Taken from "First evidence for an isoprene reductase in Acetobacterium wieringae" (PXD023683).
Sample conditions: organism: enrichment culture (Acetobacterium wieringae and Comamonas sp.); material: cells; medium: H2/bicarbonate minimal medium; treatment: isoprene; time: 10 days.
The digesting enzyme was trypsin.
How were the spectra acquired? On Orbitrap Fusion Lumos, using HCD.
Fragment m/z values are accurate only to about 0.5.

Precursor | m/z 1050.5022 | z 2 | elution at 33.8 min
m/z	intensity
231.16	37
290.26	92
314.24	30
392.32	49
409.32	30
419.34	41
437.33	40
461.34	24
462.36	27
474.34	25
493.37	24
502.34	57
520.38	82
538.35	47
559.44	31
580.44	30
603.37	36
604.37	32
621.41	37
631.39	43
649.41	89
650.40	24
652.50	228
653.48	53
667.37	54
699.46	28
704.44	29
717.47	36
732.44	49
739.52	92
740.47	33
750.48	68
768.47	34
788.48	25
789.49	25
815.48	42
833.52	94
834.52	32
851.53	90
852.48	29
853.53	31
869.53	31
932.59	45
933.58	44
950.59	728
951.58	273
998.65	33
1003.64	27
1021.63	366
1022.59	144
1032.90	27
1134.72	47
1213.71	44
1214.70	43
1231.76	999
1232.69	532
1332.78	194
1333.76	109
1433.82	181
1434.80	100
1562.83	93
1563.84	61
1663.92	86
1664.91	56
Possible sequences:
  TGMFTETTPIAPNSPYSASK (99%)
Modifications: none | Molecular formula: C92H142N22O32S | Calculated mass: 2098.9881 Da | Precursor error: +0.8 ppm | Share of listed intensity explained: 83% | Backbone bonds with an ion: 13 of 19 | Observed mass: 2098.990 Da | Order taken from the database: T1-M3, P15-Y16, S17-K20
Annotation:
  392.32 y4
  652.50 y6
  739.52 y7
  853.53 y8
  950.59 y9
  1021.63 y10
  1134.72 y11
  1231.76 y12
  1332.78 y13
  1433.82 y14
  717.47 y14++
  1562.83 y15
  1663.92 y16
  290.26 b3
  437.33 b4
  667.37 b6
  768.47 b7
  869.53 b8
  932.59 y9-H2O
  1003.64 y10-H2O
  1213.71 y12-H2O
  419.34 b4-H2O
  520.38 b5-H2O
  649.41 b6-H2O
  750.48 b7-H2O
  851.53 b8-H2O
  409.32 a4
  653.48 y6 isotope
  951.58 y9 isotope
  1022.59 y10 isotope
  1232.69 y12 isotope
  1333.76 y13 isotope
  1434.80 y14 isotope
  1563.84 y15 isotope
  1664.91 y16 isotope